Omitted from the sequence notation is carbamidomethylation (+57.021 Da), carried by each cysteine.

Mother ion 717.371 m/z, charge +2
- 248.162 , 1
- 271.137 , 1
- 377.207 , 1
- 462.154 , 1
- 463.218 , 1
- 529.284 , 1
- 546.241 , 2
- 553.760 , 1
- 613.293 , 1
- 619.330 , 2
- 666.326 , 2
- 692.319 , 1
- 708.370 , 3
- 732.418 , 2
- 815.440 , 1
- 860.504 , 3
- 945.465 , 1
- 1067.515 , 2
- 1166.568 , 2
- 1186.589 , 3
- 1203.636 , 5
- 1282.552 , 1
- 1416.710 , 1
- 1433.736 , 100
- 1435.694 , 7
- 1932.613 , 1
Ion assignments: 248.16 = y2 +TK, 377.21 = y3 +E, 619.33 = y5 +EL, 732.42 = y6 +I, 860.50 = y7 +K, 1203.64 = y10 +DDL, 529.28 = b9^2+, 1186.59 = b10 +E, 708.37 = prec-18^2+, 1433.74 = prec
Top candidate: TEDDLKIELETK
Conf.: probable
PTMs: none
Backbone bonds with an ion: 6 of 11
Observed mass: 1432.727 Da
Termini: one end was not made by the enzyme

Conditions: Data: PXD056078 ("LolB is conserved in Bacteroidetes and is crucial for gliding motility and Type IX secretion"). The sample was sourced from Flavobacterium johnsoniae. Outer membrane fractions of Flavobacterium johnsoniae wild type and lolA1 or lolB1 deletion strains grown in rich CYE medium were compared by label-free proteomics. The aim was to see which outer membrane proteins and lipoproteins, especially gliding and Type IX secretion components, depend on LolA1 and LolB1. The digesting enzyme was trypsin. Acquisition was done on timsTOF Pro.